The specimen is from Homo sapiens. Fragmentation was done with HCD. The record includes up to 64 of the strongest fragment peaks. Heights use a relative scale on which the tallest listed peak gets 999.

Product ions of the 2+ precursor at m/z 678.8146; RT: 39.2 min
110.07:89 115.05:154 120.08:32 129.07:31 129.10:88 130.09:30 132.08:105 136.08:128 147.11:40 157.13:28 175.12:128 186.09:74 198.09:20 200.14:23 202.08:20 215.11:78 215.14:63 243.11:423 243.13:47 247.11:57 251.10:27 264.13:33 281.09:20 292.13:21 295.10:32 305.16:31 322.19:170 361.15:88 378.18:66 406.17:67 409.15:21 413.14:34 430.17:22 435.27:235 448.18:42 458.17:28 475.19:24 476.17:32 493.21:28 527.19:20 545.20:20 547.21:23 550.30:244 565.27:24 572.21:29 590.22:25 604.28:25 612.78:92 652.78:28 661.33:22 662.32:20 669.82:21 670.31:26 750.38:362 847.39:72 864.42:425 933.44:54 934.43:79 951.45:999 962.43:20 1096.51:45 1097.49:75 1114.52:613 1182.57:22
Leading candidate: GGQYSNAEDIFR 99%
PTMs: none | Mass error: +3.0 ppm | Taxon: Homo sapiens | Precursor neutral mass: 1355.615 Da
Fragment assignments:
  175.12 y1
  322.19 y2
  435.27 y3
  550.30 y4
  750.38 y6
  864.42 y7
  951.45 y8
  1114.52 y9
  115.05 b2
  243.11 b3
  406.17 b4
  493.21 b5
  305.16 y2-NH3
  661.33 y5-H2O
  662.32 y5-NH3
  847.39 y7-NH3
  933.44 y8-H2O
  934.43 y8-NH3
  1096.51 y9-H2O
  1097.49 y9-NH3
  612.78 y10-H2O^2
  475.19 b5-H2O
  476.17 b5-NH3
  590.22 b6-NH3
  215.11 a3
  378.18 a4
  186.09 int. GQ
  202.08 int. SN
  251.10 int. YS
  264.13 int. QY-CO
  292.13 int. QY
  120.08 immonium F
  136.08 immonium Y